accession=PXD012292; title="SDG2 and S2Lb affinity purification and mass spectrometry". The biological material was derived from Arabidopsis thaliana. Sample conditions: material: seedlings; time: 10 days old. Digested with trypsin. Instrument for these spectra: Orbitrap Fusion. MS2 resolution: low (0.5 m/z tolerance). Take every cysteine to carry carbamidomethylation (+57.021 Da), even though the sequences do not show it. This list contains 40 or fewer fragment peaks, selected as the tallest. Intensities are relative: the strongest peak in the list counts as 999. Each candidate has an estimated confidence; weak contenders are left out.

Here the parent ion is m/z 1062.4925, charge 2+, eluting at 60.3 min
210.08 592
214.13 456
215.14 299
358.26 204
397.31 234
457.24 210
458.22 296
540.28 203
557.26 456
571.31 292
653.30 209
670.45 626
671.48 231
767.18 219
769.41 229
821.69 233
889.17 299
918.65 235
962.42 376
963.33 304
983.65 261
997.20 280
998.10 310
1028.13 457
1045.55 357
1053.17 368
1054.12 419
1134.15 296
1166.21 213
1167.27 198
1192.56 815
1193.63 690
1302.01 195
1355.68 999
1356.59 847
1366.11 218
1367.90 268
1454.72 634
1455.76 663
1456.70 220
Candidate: VNVDEIVYTENSNSYYSK
ID confidence: 0.90
Close rivals: n/a
Mods: none | Calculated mass: 2122.9695 Da | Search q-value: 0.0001 | Measured neutral mass: 2122.970 Da | Residues whose order the peaks leave open: V1-N2, V3-E5, T9-E10, N11-Y15, Y16-K18
What each peak is:
210.08 592 unknown
214.13 456 b2
215.14 299 unknown
358.26 204 unknown
397.31 234 y3
457.24 210 unknown
458.22 296 unknown
540.28 203 b5-NH3
557.26 456 b5
571.31 292 unknown
653.30 209 b6-NH3
670.45 626 b6
671.48 231 b6 isotope
767.18 219 unknown
769.41 229 b7
821.69 233 unknown
889.17 299 unknown
918.65 235 unknown
962.42 376 y8
963.33 304 unknown
983.65 261 unknown
997.20 280 unknown
998.10 310 unknown
1028.13 457 unknown
1045.55 357 unknown
1053.17 368 parent-H2O 2+
1054.12 419 unknown
1134.15 296 unknown
1166.21 213 unknown
1167.27 198 unknown
1192.56 815 y10
1193.63 690 y10 isotope
1302.01 195 unknown
1355.68 999 y11
1356.59 847 y11 isotope
1366.11 218 unknown
1367.90 268 unknown
1454.72 634 y12
1455.76 663 y12 isotope
1456.70 220 unknown